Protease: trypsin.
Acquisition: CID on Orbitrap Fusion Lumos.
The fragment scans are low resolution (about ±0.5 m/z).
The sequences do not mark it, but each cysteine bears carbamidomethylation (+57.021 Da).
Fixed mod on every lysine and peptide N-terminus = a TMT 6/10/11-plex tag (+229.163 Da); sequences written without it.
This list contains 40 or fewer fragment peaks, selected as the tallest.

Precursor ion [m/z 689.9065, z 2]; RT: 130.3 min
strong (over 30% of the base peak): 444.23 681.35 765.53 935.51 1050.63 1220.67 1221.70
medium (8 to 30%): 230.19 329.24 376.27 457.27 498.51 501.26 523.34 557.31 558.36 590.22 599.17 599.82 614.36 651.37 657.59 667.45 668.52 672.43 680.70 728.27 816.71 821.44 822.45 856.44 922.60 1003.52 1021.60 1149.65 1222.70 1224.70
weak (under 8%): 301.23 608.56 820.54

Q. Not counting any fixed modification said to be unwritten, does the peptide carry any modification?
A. None to report.

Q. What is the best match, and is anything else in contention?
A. VDGINQFK
Chance of being right: 0.99
Also possible: none close

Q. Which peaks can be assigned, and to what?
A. y6 (935.51), b2 (444.23), parent-H2O²⁺ (681.35), y4 (765.53), y7 (1050.63), y1 (376.27), b4 (614.36), b7 (1003.52), y2 (523.34), b1 (329.24), b5 (728.27), b6 (856.44), y3 (651.37), b3 (501.26), a1 (301.23)